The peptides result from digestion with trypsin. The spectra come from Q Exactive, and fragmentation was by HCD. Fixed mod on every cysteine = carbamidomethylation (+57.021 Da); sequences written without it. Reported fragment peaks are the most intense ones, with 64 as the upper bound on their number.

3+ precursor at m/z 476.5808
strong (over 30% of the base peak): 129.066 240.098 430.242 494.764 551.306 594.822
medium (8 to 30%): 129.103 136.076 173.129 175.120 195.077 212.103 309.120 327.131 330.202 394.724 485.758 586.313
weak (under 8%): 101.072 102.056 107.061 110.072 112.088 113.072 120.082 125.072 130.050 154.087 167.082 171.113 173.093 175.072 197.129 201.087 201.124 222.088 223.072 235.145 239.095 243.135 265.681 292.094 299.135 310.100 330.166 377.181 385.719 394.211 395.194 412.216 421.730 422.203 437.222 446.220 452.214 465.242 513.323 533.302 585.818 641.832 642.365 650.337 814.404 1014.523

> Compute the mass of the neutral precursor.
1426.721 Da, obtained as 3 × (m/z − 1.00728).

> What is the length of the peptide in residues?
12 residues.

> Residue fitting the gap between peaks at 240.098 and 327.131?
Gap: 87.033 | Match: serine (S) | Residue mass: 87.032

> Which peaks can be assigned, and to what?
m/z 175.120: y1 +R
m/z 265.681: y4++ +AKR
m/z 330.202: y5++ +E
m/z 394.724: y6++ +E
m/z 430.242: y7++ +A
m/z 494.764: y8++ +E
m/z 551.306: y9++ +L
m/z 594.822: y10++ +S
m/z 240.098: b2 +[-17.0265]-QQ
m/z 327.131: b3 +S
m/z 513.323: y4-NH3
m/z 642.365: y5-NH3
m/z 385.719: y6-H2O++
m/z 421.730: y7-NH3++
m/z 485.758: y8-H2O++
m/z 585.818: y10-H2O++
m/z 586.313: y10-NH3++
m/z 650.337: y11-NH3++
m/z 222.088: b2-H2O
m/z 223.072: b2-NH3
m/z 309.120: b3-H2O
m/z 422.203: b4-H2O
m/z 212.103: a2
m/z 299.135: a3
m/z 173.093: internal EA-CO
m/z 173.129: internal SL-CO
m/z 201.087: internal EA
m/z 201.124: internal SL
m/z 243.135: internal LE
m/z 330.166: internal SLE
m/z 101.072: Imm-Q
m/z 102.056: Imm-E
m/z 112.088: Imm-R-NH3

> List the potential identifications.
[-17.0265]-QQSLEAEEAKRR
ID confidence: firm

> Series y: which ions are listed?
y1, y4, y5, y6, y7, y8, y9 and y10.